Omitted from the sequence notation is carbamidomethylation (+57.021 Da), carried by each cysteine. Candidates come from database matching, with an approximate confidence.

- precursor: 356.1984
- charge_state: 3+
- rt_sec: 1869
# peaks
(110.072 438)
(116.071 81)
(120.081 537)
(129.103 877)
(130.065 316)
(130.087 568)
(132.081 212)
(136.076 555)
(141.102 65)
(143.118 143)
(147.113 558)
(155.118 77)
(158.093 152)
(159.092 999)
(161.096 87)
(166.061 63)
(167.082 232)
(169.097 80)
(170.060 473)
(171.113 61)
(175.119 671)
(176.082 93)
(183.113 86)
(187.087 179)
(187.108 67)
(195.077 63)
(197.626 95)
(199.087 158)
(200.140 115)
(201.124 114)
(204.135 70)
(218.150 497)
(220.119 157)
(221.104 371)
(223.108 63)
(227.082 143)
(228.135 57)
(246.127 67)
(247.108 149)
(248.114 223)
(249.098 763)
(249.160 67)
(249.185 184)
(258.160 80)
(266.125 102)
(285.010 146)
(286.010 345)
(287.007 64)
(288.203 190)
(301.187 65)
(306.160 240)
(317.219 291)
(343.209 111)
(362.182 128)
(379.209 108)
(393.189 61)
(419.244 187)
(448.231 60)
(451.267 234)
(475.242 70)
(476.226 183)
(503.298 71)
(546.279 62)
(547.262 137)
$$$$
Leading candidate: QHINAWVAK - almost certain, 99%
Modified residues: none | Precursor mass error: +1.3 ppm | Bond coverage: 6 of 8 | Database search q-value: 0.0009 | Neutral mass: 1065.573 Da
Explained peaks: {"147.113": "y1", "218.150": "y2", "317.219": "y3", "503.298": "y4", "266.125": "b2", "379.209": "b3", "129.103": "y1-H2O", "130.087": "y1-NH3", "200.140": "y2-H2O", "201.124": "y2-NH3", "248.114": "b2-H2O", "249.098": "b2-NH3", "362.182": "b3-NH3", "475.242": "b4-H2O", "476.226": "b4-NH3", "546.279": "b5-H2O", "547.262": "b5-NH3", "110.072": "imm(H)", "159.092": "imm(W)"}

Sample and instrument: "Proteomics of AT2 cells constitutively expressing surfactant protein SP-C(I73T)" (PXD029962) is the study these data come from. The sample comes from Mus musculus. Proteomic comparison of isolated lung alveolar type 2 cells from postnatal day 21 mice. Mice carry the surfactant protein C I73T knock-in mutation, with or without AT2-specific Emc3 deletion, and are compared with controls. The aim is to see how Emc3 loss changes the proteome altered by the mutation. Conditions of this sample: strain: C57BL/6J; material: isolated lung alveolar type 2 cells; genotype: wild type (WT/CreERT). The digest was prepared with trypsin. Note that the data were acquired on Q Exactive HF with HCD fragmentation.